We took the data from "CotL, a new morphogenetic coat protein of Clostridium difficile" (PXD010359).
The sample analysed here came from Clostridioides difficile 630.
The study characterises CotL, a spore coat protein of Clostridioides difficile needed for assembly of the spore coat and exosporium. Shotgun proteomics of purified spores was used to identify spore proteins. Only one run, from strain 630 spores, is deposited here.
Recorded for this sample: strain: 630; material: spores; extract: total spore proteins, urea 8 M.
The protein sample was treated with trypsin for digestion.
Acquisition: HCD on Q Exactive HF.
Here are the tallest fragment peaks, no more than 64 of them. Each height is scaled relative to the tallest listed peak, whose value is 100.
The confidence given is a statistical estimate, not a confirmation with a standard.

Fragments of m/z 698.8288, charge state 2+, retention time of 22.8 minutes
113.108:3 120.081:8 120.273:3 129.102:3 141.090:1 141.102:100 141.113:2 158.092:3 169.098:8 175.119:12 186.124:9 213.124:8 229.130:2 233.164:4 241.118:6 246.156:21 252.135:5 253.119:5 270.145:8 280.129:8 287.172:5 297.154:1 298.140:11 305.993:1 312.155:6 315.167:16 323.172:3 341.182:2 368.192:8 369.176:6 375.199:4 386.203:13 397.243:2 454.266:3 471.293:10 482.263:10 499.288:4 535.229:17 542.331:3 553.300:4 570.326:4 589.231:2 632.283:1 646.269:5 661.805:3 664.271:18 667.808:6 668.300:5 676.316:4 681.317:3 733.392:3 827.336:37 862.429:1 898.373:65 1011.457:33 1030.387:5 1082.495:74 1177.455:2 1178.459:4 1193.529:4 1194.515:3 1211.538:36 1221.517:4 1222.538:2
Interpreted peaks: y1 +R = 175.119 | y2 +A = 246.156 | y3 +E = 375.199 | y4 +C(cam) = 535.229 | y5 +E = 664.271 | y6 +Y = 827.336 | y7 +A = 898.373 | y8 +L = 1011.457 | y9 +A = 1082.495 | y10 +E = 1211.538 | b1 +(cam)-K = 186.124 | b2 +E = 315.167 | b3 +A = 386.203 | b4 +L = 499.288 | b5 +A = 570.326 | b6 +Y = 733.392 | b7 +E = 862.429 | b10 +C(cam)EA = 1222.538 | y1-NH3 = 158.092 | y2-NH3 = 229.130 | y10-H2O = 1193.529 | y10-NH3 = 1194.515 | b2-H2O = 297.154 | b2-NH3 = 298.140 | b3-H2O = 368.192 | b3-NH3 = 369.176 | b4-NH3 = 482.263 | b5-NH3 = 553.300 | a2 = 287.172 | a4 = 471.293 | a5 = 542.331
Candidates:
#1 (cam)-KEALAYEC(cam)EAR | more likely than not
#2 K(cam)EALAYEC(cam)EAR | less likely
Localization is not certain.
From protein: Uncharacterized protein (CD630_15810, Q186D6); Species: Clostridioides difficile